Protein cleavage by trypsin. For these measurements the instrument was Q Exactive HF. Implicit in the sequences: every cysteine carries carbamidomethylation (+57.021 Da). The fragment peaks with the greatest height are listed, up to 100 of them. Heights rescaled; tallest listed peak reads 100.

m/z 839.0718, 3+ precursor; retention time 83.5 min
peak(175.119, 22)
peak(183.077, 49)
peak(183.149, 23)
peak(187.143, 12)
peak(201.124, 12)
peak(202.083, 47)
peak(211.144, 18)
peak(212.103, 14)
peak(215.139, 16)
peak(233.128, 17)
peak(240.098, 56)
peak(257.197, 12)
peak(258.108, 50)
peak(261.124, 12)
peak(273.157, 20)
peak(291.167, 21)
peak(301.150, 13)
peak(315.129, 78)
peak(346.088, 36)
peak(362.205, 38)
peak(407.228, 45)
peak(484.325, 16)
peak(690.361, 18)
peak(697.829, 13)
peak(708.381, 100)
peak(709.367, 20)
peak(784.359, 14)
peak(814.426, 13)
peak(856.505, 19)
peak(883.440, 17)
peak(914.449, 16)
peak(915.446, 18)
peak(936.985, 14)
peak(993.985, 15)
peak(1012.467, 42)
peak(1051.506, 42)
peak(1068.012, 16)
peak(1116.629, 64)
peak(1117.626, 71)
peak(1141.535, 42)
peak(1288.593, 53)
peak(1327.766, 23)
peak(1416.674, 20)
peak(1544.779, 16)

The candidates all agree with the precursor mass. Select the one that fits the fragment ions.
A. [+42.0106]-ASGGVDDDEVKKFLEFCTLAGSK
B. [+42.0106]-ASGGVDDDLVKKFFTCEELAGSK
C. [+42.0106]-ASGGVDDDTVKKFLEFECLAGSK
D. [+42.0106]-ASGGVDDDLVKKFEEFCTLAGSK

D, i.e. [+42.0106]-ASGGVDDDLVKKFEEFCTLAGSK. In terms of matched b and y ions, the counts are 9 for A, 10 for B, 7 for C and 12 for D.

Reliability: high, 99%
Peak assignments: 183.077 -> b(2)-H2O, 187.143 -> internal TL-CO, 202.083 -> internal SGG, 215.139 -> internal TL, 240.098 -> b(3)-H2O, 257.197 -> internal KK, 258.108 -> b(3), 273.157 -> y(3)-H2O, 291.167 -> y(3), 301.150 -> internal SGGV, 315.129 -> b(4), 346.088 -> internal DDD, 362.205 -> y(4), 883.440 -> y(8), 993.985 -> y(17)²⁺, 1012.467 -> y(9), 1051.506 -> y(18)²⁺, 1141.535 -> y(10), 1288.593 -> y(11), 1416.674 -> y(12), 1544.779 -> y(13)